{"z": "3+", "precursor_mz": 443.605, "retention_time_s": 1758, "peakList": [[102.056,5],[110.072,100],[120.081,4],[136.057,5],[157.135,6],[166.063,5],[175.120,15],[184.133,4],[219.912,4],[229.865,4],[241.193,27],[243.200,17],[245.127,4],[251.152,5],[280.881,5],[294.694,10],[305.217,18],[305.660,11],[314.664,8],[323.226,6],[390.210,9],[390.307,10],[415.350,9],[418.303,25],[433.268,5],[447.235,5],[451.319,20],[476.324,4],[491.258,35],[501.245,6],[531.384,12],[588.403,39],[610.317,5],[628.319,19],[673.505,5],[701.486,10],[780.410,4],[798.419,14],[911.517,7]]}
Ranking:
  [TMTpro]-LLGLHTQSR: 0.99
Bonds covered: 7 of 8; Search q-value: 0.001
Fragment annotation: 110.072 H immonium; 175.120 y1; 245.127 y2-NH3; 251.152 internal-LH; 305.217 tag ion; 305.660 y5-H2O++; 314.664 y5++; 390.210 y3; 390.307 a1; 418.303 b1; 491.258 y4; 531.384 b2; 588.403 b3; 610.317 y5-H2O; 628.319 y5; 701.486 b4; 780.410 y7-H2O; 798.419 y7; 911.517 y8

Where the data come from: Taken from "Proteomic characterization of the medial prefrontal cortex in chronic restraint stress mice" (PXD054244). The biological material was derived from Mus musculus. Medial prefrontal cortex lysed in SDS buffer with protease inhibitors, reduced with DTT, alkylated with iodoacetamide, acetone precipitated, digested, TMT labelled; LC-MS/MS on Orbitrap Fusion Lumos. Enzyme: trypsin. The instrument used was Orbitrap Fusion Lumos.